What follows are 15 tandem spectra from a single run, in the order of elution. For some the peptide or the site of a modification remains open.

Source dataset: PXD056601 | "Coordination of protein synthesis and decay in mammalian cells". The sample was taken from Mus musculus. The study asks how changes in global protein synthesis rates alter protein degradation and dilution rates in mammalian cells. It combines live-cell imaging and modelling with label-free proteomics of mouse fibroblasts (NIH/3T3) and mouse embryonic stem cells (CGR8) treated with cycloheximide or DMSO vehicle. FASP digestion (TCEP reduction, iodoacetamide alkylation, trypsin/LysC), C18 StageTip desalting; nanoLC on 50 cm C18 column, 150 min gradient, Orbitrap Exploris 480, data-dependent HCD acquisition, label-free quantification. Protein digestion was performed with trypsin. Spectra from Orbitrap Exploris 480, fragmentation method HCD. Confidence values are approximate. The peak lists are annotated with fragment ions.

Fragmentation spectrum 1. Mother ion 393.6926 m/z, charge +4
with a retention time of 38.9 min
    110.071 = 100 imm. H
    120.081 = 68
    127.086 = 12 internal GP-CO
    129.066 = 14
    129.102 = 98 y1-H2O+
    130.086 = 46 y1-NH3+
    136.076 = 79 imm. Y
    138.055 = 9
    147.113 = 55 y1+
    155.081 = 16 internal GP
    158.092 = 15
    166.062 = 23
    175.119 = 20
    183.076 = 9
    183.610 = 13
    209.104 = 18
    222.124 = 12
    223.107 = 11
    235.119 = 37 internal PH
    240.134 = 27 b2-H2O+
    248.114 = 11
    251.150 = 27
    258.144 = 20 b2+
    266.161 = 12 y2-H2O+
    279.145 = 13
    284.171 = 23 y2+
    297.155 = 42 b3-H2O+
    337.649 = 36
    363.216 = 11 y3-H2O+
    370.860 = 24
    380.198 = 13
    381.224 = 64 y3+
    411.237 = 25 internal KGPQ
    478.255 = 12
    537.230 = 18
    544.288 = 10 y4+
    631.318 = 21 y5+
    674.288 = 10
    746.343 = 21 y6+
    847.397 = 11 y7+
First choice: EKGPQNATDSYPHK
Est. probability: 99%

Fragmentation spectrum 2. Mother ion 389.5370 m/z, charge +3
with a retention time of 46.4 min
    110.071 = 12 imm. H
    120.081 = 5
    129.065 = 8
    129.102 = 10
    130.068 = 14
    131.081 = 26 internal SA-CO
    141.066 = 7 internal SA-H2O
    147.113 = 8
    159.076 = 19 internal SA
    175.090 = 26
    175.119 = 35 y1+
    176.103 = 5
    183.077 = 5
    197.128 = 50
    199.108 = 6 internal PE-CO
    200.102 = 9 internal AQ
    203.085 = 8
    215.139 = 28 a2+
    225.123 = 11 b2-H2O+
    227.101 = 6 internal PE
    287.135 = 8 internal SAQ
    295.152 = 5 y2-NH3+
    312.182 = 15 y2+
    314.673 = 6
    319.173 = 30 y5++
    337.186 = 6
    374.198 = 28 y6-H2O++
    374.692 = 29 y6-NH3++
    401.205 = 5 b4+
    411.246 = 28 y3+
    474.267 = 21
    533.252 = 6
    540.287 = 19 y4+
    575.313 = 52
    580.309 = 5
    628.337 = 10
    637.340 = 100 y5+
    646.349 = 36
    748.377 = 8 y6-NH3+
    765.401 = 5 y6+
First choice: ELSAQPEVHR at M+1
Est. probability: 90%

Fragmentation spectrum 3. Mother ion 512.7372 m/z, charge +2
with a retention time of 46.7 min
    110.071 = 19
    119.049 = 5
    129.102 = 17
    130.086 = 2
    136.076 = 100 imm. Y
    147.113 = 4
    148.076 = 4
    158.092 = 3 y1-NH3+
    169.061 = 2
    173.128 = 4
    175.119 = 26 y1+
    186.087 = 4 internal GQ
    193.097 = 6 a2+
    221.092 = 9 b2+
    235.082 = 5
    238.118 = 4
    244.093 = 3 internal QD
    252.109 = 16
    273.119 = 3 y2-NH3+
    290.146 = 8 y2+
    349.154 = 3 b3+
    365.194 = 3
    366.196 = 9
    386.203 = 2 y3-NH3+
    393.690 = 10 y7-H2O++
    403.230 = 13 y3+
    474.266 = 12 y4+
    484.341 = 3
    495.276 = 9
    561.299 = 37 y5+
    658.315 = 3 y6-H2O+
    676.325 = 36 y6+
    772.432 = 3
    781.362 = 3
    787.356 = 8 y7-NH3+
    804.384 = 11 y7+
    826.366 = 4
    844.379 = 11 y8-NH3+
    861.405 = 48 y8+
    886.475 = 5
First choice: YGQDSALDR
Est. probability: 99%

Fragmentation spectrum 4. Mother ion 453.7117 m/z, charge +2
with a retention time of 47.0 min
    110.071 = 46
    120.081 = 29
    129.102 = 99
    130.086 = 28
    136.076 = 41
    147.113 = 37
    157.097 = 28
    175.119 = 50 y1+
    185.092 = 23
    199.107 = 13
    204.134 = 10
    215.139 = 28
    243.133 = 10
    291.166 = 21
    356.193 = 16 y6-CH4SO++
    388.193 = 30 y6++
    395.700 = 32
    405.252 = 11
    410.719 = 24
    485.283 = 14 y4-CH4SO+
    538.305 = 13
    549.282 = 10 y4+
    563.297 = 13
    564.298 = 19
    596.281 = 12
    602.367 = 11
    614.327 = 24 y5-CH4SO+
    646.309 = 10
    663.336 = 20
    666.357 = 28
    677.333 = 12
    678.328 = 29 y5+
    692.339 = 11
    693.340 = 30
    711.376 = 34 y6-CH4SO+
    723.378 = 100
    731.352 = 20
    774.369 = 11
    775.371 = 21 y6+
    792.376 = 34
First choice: MPEM[Oxidation]NIR
Est. probability: 90%

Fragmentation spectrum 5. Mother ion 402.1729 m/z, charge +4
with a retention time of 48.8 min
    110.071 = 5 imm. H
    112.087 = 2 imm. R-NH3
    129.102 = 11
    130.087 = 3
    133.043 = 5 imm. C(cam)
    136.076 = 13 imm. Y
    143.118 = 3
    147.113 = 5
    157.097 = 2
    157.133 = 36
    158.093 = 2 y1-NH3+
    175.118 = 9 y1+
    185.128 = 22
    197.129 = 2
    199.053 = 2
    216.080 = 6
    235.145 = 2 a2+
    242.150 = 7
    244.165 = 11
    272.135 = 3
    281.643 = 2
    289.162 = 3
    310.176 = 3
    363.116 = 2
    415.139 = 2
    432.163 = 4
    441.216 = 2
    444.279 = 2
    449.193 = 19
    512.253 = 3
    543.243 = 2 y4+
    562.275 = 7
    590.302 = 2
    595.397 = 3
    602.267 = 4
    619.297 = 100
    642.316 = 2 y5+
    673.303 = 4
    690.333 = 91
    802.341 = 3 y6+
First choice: VYTMDGHC[Carbamidomethyl]VAC[Carbamidomethyl]HR
Est. probability: 90%
Further peaks fit a co-eluting peptide: IAGLC[Carbamidomethyl]NR (2+), giving 185.128 is b2+; 242.150 is b3+; 289.162 is y2+; 449.193 is y3+; 562.275 is y4+; 619.297 is y5+; 690.333 is y6+

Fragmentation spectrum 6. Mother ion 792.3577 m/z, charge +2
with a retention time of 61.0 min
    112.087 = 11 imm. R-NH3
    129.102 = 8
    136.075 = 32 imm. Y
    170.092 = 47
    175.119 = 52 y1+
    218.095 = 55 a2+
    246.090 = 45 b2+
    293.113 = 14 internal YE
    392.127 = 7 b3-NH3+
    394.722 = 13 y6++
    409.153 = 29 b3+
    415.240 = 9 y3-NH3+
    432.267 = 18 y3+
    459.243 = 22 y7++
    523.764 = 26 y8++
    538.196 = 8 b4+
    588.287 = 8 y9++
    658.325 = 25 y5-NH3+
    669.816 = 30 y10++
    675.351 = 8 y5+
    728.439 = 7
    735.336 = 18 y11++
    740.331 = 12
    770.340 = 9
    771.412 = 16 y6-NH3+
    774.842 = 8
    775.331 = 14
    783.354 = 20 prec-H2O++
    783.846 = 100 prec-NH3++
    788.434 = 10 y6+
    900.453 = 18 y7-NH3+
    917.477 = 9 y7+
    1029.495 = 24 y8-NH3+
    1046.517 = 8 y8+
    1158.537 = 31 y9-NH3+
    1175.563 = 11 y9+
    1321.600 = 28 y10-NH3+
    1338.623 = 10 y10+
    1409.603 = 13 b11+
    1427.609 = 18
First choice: NMYEEEINETRR
Est. probability: 99%

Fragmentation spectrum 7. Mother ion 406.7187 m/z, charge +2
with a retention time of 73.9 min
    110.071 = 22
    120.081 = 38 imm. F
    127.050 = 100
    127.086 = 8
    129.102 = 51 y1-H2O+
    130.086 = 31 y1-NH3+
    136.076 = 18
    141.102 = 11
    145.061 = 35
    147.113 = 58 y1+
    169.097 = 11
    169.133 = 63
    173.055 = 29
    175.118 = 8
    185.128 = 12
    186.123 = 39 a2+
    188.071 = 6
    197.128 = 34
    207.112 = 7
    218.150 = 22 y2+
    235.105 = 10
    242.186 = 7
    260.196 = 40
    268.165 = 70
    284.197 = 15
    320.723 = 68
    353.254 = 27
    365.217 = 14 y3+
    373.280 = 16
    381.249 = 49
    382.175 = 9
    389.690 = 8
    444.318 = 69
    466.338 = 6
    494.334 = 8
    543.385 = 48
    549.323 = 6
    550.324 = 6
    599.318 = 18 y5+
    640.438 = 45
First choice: NVSFFAK
Est. probability: 98%

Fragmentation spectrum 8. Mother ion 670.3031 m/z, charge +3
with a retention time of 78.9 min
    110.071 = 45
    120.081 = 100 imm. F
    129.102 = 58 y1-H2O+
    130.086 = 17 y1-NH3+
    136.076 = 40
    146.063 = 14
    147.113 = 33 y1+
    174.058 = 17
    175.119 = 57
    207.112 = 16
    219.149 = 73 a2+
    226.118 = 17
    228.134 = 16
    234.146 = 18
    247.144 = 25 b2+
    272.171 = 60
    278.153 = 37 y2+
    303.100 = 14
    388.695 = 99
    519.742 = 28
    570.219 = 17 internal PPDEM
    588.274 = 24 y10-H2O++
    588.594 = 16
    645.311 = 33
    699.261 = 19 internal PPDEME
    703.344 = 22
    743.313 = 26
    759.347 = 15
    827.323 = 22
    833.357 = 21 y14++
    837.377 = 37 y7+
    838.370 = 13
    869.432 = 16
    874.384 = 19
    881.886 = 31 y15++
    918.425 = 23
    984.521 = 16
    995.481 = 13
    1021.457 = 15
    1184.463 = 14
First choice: VFPPDEMEQVSNKDDMK
Est. probability: 90%

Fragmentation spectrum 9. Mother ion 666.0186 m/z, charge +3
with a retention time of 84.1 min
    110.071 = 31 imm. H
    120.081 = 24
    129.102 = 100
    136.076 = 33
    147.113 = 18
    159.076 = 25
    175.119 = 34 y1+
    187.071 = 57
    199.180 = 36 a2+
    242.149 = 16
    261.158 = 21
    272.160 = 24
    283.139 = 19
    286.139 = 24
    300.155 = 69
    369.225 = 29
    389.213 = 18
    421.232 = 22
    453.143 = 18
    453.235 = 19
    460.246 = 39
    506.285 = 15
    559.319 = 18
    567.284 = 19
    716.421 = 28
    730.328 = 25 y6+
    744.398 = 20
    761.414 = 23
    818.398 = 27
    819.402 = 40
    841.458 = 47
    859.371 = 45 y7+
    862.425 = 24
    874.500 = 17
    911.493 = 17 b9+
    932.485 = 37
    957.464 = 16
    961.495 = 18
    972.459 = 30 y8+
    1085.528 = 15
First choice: LIKGEAGQNLLETMAHDR
Est. probability: 90%
Further peaks fit a co-eluting peptide: DALLAGLKQDEPGQVANQK (3+), giving 147.113 is y1+; 187.071 is b2+; 300.155 is b3+; 389.213 is y3+; 559.319 is y5+; 744.398 is y7+

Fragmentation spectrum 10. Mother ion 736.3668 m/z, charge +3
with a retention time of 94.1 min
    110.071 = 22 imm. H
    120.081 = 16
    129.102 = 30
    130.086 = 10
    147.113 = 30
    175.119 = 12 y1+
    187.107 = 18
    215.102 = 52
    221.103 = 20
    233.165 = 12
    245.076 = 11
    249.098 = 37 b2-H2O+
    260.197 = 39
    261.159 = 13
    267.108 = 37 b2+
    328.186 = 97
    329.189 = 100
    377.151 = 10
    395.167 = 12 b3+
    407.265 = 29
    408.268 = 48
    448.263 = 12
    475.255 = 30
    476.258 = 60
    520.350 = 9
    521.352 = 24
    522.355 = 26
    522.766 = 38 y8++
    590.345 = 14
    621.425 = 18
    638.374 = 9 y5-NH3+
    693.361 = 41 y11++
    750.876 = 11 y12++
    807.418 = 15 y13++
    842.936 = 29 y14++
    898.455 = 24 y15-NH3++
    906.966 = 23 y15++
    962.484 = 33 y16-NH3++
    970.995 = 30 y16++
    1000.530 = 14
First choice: EHQQALDILDMEEPINRR
Est. probability: 90%

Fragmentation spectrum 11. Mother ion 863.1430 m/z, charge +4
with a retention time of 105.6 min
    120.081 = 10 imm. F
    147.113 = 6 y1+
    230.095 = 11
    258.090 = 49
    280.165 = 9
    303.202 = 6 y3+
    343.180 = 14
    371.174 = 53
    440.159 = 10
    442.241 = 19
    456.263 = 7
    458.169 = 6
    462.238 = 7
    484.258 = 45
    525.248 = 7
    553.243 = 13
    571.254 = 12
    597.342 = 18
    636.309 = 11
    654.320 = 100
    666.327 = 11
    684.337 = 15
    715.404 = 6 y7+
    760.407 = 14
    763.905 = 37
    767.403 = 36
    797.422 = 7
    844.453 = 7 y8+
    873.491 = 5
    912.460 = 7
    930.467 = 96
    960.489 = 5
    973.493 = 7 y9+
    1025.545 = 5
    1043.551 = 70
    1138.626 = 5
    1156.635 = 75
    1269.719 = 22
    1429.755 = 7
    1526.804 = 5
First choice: ITFPGC[Carbamidomethyl]FTNSC[Carbamidomethyl]C[Carbamidomethyl]SHPLSNPGELEENNAIGVK
Est. probability: 60%
Not ruled out: none of these, probability 40%
Further peaks fit a co-eluting peptide: EAPC[Carbamidomethyl]ILIYIPDGHTK (2+), giving 442.241 is y4+; 458.169 is b4+; 571.254 is b5+; 654.320 is y6+; 684.337 is b6+; 767.403 is y7+; 797.422 is b7+; 930.467 is y8+; 960.489 is b8+; 1043.551 is y9+; 1156.635 is y10+; 1269.719 is y11+; 1429.755 is y12+; 1526.804 is y13+

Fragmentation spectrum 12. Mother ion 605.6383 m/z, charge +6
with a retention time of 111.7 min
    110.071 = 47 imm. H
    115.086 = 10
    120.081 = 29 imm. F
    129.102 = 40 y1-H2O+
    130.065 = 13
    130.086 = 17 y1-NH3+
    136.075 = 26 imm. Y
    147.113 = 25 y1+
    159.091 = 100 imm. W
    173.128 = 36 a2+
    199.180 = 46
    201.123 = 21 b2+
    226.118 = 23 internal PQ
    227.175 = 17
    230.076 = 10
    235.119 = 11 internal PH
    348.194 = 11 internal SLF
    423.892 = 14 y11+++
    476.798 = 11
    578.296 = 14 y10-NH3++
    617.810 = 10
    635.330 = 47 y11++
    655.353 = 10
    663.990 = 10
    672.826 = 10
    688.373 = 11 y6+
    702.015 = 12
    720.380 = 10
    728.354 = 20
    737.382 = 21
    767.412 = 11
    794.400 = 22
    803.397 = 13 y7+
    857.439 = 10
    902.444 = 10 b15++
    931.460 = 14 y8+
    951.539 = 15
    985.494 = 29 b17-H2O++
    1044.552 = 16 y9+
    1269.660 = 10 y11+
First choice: ISLFLHNSEVYHEPHIADAWPQLQDHFSAVK
Est. probability: 90%

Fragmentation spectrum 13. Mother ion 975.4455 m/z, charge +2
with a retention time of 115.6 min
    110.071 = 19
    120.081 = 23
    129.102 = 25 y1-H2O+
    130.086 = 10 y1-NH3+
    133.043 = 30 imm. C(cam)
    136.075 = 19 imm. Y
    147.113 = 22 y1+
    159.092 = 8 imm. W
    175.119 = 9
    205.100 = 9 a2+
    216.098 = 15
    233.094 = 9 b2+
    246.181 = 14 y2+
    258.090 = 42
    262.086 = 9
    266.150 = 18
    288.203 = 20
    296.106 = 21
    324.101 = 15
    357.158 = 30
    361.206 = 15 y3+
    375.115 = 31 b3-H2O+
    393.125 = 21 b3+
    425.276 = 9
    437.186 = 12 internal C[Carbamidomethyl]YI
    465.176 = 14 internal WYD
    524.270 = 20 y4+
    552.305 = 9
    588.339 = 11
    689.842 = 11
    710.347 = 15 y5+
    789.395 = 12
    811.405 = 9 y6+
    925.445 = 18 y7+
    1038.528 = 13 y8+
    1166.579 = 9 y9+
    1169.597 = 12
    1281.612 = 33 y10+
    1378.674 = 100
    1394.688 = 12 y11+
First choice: MTC[Carbamidomethyl]YIDQLNTWYDVK
Est. probability: 99%

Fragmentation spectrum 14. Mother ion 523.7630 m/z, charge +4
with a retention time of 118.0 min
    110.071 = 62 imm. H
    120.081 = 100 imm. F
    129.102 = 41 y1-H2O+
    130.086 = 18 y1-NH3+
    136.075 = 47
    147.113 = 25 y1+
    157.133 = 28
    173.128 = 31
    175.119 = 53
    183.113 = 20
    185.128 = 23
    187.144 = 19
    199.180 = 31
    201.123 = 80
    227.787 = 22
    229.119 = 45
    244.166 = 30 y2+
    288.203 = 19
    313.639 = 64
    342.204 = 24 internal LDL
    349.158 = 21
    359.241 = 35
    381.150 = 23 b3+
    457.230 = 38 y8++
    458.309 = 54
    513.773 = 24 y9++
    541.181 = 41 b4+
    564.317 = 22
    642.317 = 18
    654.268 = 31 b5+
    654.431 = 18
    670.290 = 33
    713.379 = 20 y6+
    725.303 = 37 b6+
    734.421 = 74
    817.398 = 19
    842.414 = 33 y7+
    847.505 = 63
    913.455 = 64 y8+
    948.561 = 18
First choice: DQHC[Carbamidomethyl]IALDLIAEANHFPK
Est. probability: 99%

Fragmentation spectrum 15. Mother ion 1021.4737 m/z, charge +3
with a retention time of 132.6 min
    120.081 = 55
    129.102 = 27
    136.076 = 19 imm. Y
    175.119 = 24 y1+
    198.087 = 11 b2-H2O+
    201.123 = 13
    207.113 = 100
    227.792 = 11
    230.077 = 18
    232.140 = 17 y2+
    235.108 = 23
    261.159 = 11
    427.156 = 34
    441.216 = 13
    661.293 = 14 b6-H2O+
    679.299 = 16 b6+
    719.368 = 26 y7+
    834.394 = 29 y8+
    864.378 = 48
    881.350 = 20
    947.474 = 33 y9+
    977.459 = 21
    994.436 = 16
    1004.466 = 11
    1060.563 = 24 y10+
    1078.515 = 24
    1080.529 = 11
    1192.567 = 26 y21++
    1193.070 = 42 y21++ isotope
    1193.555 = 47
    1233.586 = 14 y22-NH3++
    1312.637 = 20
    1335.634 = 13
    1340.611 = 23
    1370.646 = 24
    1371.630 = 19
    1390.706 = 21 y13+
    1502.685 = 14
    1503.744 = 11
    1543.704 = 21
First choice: QSNSYVPPYAC[Carbamidomethyl]YELGC[Carbamidomethyl]LLLDSAETVGR
Est. probability: 90%